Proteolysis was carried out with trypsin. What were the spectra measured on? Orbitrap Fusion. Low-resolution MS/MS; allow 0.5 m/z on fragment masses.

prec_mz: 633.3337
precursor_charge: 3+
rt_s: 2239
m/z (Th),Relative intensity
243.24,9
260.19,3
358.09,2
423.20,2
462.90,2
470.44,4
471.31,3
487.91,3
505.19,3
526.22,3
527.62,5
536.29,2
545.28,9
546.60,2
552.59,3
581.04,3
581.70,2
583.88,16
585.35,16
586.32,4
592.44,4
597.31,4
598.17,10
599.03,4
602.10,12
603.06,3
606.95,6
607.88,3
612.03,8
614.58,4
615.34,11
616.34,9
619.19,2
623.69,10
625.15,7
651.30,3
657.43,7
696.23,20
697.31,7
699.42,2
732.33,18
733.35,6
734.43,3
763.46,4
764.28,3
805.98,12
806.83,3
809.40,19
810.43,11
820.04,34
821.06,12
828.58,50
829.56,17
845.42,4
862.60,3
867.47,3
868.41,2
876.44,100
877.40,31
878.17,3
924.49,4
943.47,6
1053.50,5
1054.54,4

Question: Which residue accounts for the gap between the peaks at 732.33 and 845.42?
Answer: The match is leucine or isoleucine (L/I): gap 113.09, residue mass 113.08.

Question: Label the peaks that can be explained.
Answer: b2 or y2-NH3 (243.24) | y2 (260.19) | y7++ (423.20) | y4 (470.44) | y8++ (487.91) | b5 (526.22) | y9++ (545.28) | b11++ (583.88) | y5 (585.35) | y5 isotope (586.32) | b6 (597.31) | y10++ (602.10) | y11++ (651.30) | b12++ (657.43) | b7 (696.23) | b7 isotope (697.31) | y6 (732.33) | y6 isotope (733.35) | b14++ (763.46) | b8 (809.40) | b8 isotope (810.43) | b15++ (820.04) | y15++ (828.58) | y7 (845.42) | b16++ (876.44) | b9 (924.49) | b10 (1053.50) | b10 isotope (1054.54)

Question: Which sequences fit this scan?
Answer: IEPADAVIDEIM[+15.9949]DPILK
Confidence: 0.99

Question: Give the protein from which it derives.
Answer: PTS-dependent dihydroxyacetone kinase, dihydroxyacetone-binding subunit DhaK (dhaK_4, A0A6N3ECA4), residues 234 to 250 (other genes whose proteins hold it: 1).

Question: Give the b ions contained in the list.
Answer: b5, b6, b7, b8, b9, b10, b11, b12, b14, b15 and b16.

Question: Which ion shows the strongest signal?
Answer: m/z 876.44 = b16++; the first 16 residues (IEPADAVIDEIMDPIL), charge 2+.

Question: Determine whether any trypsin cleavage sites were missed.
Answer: Count: 0.